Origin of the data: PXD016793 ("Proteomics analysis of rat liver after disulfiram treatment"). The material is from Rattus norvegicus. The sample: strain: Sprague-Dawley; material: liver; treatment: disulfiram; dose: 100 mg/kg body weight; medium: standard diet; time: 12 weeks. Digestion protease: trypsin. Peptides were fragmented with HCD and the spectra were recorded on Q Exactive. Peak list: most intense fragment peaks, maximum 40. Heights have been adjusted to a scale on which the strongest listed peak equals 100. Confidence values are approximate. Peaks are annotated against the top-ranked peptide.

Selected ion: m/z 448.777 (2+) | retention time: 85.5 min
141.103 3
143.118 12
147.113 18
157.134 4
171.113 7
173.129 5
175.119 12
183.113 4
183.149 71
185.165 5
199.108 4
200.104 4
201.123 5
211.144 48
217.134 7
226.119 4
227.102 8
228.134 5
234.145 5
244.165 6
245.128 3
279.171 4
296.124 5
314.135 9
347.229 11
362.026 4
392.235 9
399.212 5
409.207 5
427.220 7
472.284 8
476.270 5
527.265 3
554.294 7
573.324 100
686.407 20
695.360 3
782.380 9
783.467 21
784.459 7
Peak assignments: 147.113 [y1]; 173.129 [internal-SL-CO]; 183.113 [internal-SL-H2O]; 183.149 [a2]; 199.108 [internal-PE-CO]; 201.123 [internal-SL]; 211.144 [b2]; 227.102 [internal-PE]; 296.124 [internal-PES-H2O]; 314.135 [internal-PES]; 347.229 [y3]; 392.235 [y7²⁺]; 427.220 [internal-LPES]; 476.270 [y4]; 573.324 [y5]; 686.407 [y6]; 783.467 [y7]
Call: LPLPESLK
Est. probability: 99%
Chemical formula: C42H73N9O12
Cleavages seen: 6 of 7
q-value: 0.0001
Source protein: Protein-L-isoaspartate O-methyltransferase domain-containing protein 1 (Pcmtd1, A0A8I5YBY9)
Location: 348-355
Organism: Rattus norvegicus